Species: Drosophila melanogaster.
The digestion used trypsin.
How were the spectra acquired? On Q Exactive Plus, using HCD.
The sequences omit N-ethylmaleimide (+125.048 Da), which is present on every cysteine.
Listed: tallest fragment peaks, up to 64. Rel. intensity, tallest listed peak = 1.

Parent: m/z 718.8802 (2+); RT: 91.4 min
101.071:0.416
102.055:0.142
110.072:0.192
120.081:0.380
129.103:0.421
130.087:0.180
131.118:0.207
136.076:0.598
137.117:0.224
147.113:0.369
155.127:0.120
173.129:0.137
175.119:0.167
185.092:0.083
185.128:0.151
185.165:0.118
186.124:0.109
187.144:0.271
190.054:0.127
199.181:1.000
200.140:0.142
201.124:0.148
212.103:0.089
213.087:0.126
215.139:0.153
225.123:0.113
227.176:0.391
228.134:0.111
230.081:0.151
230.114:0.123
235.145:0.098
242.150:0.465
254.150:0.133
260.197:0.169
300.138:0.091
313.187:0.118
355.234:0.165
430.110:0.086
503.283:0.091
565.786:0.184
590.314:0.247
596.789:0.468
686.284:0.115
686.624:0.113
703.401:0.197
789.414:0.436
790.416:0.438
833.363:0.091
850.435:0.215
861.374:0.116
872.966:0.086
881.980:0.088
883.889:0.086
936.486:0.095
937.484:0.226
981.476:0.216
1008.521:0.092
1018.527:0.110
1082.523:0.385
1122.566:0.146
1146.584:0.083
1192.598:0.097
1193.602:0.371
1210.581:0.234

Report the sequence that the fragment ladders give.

Precursor (2+) at m/z 718.8802: neutral mass 1435.746 Da.

y ladder (C-terminus first), start = water + proton (19.018):
y1 147.113: +128.095 = K
y2 260.197: +113.084 = L/I
y4 503.283: +243.086 = possibly D + Q, or E + N, or G + W
y5 590.314: +87.031 = S
y6 703.401: +113.087 = L/I
y7 850.435: +147.034 = M(+15.99)
y8 981.476: +131.041 = M
y9 1082.523: +101.047 = T
y10 1210.581: +128.058 = Q
Taking the last y ion from MH+ leaves 226.17 = possibly L/I + L/I

The b series is read from the N-terminus and starts from a proton (1.007):
b2 227.176: +226.169 = possibly L/I + L/I
b3 355.234: +128.058 = Q

The steps fix [226.169 Da]QTMM(+15.99)LS[243.086 Da]LK, where a mass stands for residues that they leave open. L is written for L/I.

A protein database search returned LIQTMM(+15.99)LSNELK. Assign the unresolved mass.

LI accounts for the 226.169 gap (calc. 226.168).
NE accounts for the 243.086 gap (calc. 243.086).
Total: 1435.741 Da calculated, 1435.746 Da from the precursor.

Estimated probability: 98%
Fragment ions: immonium Q = 101.071; immonium E = 102.055; y1-H2O = 129.103; y1-NH3 = 130.087; y1 = 147.113; a2 = 199.181; b2 = 227.176; y2 = 260.197; b3 = 355.234; y4 = 503.283; y5 = 590.314; y10-H2O++ = 596.789; y6 = 703.401; y7 = 850.435; y8 = 981.476; y9-CH4SO = 1018.527; y9 = 1082.523; y10-CH4SO = 1146.584; y10 = 1210.581